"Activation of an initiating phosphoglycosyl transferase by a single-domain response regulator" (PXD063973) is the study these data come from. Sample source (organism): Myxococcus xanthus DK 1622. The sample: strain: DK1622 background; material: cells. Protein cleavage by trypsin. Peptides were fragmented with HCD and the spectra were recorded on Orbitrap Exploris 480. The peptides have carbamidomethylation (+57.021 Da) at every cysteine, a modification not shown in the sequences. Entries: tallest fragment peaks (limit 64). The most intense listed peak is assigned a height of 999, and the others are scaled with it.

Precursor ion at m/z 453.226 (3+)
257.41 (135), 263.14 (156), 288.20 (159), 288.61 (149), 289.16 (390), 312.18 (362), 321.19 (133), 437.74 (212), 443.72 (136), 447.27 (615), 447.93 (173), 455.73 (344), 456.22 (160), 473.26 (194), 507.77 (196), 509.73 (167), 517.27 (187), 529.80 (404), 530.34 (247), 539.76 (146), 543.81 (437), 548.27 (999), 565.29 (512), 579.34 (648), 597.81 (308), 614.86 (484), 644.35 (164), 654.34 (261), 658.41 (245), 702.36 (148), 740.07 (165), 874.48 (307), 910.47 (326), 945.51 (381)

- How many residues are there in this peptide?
  12 residues.

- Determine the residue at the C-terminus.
  Arginine (R)

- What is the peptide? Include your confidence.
  YVGQGAQHLDNR
Estimated confidence: 99%

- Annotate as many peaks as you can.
  y2 (289.16) | y5 (654.34) | y8 (910.47) | y8(2+) (455.73) | y10(2+) (548.27) | y11(2+) (597.81) | b2 (263.14) | y10-NH3(2+) (539.76)